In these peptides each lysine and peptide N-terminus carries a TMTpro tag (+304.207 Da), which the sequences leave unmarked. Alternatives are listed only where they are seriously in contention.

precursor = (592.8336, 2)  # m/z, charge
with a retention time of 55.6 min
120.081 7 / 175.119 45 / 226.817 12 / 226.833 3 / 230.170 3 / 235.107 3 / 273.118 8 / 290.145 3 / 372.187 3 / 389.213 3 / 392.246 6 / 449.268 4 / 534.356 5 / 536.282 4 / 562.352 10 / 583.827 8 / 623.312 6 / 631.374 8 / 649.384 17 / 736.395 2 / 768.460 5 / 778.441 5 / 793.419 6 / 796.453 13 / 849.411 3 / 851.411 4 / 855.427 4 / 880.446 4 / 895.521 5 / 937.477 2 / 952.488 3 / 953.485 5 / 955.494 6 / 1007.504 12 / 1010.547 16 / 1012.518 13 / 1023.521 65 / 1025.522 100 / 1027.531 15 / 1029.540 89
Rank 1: SGISFVDR, 0.99
Mods: only the fixed ones | Molecular formula: C46[13C]7H86N12[15N]2O16 | Calculated mass: 1183.6522 Da | Error: +0.4 ppm | Backbone bonds with an ion: 7 of 7 | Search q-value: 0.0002 | Measured neutral mass: 1183.653 Da | Order not shown by the fragments: none
Fragment matches:
120.081 7 [imm F] / 175.119 45 [y1] / 226.817 12 [none] / 226.833 3 [none] / 230.170 3 [none] / 235.107 3 [none] / 273.118 8 [y2-NH3] / 290.145 3 [y2] / 372.187 3 [y3-NH3] / 389.213 3 [y3] / 392.246 6 [b1] / 449.268 4 [b2] / 534.356 5 [a3] / 536.282 4 [y4] / 562.352 10 [b3] / 583.827 8 [parent-H2O++] / 623.312 6 [y5] / 631.374 8 [b4-H2O] / 649.384 17 [b4] / 736.395 2 [y6] / 768.460 5 [a5] / 778.441 5 [b5-H2O] / 793.419 6 [y7] / 796.453 13 [b5] / 849.411 3 [none] / 851.411 4 [none] / 855.427 4 [none] / 880.446 4 [none] / 895.521 5 [b6] / 937.477 2 [none] / 952.488 3 [none] / 953.485 5 [none] / 955.494 6 [none] / 1007.504 12 [none] / 1010.547 16 [b7] / 1012.518 13 [none] / 1023.521 65 [none] / 1025.522 100 [none] / 1027.531 15 [none] / 1029.540 89 [none]

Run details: The digest was prepared with trypsin. Acquisition was done on Orbitrap Fusion Lumos.